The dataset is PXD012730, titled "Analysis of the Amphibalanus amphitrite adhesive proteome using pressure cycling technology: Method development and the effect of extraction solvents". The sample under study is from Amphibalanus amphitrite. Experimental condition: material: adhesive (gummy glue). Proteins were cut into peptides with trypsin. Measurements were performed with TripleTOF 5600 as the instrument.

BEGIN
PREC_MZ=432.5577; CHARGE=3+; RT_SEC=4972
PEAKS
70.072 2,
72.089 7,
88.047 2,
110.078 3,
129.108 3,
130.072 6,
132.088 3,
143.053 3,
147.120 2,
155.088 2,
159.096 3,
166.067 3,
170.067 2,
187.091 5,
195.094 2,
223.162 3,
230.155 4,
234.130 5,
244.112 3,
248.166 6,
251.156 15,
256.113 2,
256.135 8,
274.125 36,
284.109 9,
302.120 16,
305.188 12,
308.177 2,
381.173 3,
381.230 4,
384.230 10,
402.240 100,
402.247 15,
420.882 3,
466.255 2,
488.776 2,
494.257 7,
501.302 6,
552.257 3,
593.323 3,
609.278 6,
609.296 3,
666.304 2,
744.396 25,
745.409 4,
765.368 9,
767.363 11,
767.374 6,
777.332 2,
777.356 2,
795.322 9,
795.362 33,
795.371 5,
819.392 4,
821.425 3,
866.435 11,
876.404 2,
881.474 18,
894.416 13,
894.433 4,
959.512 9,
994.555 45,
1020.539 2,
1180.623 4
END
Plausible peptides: {"DWLHGWVPGTK": "almost certain"}
PTMs: none
Formula: C62H86N16O15
Mass error: +4.2 ppm
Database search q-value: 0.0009
Protein: 43 kDa cement protein 1 (A0A1P8YQF5)
Protein's organism: Amphibalanus amphitrite
Measured neutral mass: 1294.651 Da
Matched peaks:
- 147.120: y1
- 248.166: y2
- 305.188: y3
- 402.240: y4
- 501.302: y5
- 251.156: y5^2
- 744.396: y7
- 881.474: y8
- 994.555: y9
- 1180.623: y10
- 302.120: b2
- 552.257: b4
- 609.278: b5
- 795.362: b6
- 894.433: b7
- 230.155: y2-H2O
- 384.230: y4-H2O
- 488.776: y9-H2O^2
- 284.109: b2-H2O
- 777.356: b6-H2O
- 876.404: b7-H2O
- 274.125: a2
- 767.363: a6
- 866.435: a7
- 244.112: int. GW
- 256.135: int. PGT
- 308.177: int. LHG
- 381.173: int. HGW
- 494.257: int. WLHG
- 745.409: y7+i